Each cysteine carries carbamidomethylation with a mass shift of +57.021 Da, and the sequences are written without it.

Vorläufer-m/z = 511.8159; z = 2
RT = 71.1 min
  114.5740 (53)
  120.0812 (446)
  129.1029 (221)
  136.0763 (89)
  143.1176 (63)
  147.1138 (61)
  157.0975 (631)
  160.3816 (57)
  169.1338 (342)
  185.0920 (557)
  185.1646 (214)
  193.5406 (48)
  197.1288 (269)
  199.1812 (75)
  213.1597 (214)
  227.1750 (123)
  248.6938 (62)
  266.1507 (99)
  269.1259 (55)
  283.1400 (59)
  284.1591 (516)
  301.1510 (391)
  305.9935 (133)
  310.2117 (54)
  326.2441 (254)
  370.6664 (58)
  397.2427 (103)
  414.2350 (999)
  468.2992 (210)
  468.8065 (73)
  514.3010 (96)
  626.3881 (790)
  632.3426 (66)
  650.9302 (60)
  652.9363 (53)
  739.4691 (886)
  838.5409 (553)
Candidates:
1. SPVILVIN[-17.0265]GK: 0.75
Annotation:
  114.5740 (53) = unknown
  120.0812 (446) = unknown
  129.1029 (221) = y_1-H2O
  136.0763 (89) = unknown
  143.1176 (63) = unknown
  147.1138 (61) = y_1
  157.0975 (631) = a_2
  160.3816 (57) = unknown
  169.1338 (342) = int(PV-CO)
  185.0920 (557) = b_2
  185.1646 (214) = int(VI-CO)
  193.5406 (48) = unknown
  197.1288 (269) = int(PV)
  199.1812 (75) = int(IL-CO)
  213.1597 (214) = int(VI)
  227.1750 (123) = int(IL)
  248.6938 (62) = unknown
  266.1507 (99) = b_3-H2O
  269.1259 (55) = unknown
  283.1400 (59) = y_3-H2O
  284.1591 (516) = b_3
  301.1510 (391) = y_3
  305.9935 (133) = unknown
  310.2117 (54) = int(PVI)
  326.2441 (254) = int(VIL)
  370.6664 (58) = unknown
  397.2427 (103) = b_4
  414.2350 (999) = y_4
  468.2992 (210) = y_9++
  468.8065 (73) = unknown
  514.3010 (96) = unknown
  626.3881 (790) = y_6
  632.3426 (66) = unknown
  650.9302 (60) = unknown
  652.9363 (53) = unknown
  739.4691 (886) = y_7
  838.5409 (553) = y_8

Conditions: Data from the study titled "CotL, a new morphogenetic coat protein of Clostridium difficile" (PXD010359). The sample was prepared from Clostridioides difficile 630. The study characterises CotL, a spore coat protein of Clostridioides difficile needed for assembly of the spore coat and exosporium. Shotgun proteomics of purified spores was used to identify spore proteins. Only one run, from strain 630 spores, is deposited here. Sample conditions: strain: 630; material: spores; extract: total spore proteins, urea 8 M. Proteins were subjected to digestion with trypsin. These are HCD spectra acquired on Q Exactive HF.